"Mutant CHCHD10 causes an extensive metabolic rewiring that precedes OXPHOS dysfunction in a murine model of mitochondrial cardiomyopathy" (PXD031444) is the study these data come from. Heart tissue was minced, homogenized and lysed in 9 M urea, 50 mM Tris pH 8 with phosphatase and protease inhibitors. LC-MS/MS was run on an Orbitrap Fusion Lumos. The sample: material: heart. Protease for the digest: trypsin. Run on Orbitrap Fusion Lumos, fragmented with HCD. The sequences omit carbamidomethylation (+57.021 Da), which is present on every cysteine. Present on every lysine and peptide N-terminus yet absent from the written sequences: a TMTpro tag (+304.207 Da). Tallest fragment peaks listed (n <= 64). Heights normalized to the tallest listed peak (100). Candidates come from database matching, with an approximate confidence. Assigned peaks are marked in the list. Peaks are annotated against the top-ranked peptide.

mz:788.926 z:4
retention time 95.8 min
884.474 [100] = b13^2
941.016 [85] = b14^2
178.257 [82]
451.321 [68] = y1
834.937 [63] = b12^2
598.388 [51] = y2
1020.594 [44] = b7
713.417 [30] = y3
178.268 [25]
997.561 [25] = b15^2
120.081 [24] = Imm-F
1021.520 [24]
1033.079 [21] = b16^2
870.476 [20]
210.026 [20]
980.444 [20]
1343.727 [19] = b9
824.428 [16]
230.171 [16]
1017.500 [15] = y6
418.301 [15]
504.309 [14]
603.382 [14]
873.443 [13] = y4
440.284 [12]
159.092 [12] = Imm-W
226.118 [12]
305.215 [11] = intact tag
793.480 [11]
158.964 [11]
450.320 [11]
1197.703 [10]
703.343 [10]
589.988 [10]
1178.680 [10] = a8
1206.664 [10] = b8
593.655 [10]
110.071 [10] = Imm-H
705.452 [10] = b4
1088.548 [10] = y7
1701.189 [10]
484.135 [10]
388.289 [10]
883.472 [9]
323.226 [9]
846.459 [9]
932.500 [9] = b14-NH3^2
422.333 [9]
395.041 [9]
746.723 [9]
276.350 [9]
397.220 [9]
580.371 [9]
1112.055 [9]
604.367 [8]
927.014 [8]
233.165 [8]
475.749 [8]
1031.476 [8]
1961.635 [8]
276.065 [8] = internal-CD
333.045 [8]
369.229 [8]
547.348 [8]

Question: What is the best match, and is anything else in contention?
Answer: STVLSLDWHPNNVLLAAGSCDFK
Match confidence: 99%

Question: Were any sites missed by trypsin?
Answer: No.

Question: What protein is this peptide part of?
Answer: Actin-related protein 2/3 complex subunit 1A (Arpc1a, Q9R0Q6), residues 143 to 165; number of other genes with the same peptide: 2.

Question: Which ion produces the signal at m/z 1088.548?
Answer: m/z 1088.548 is y7: the last 7 residues (AGSCDFK), charge 1+.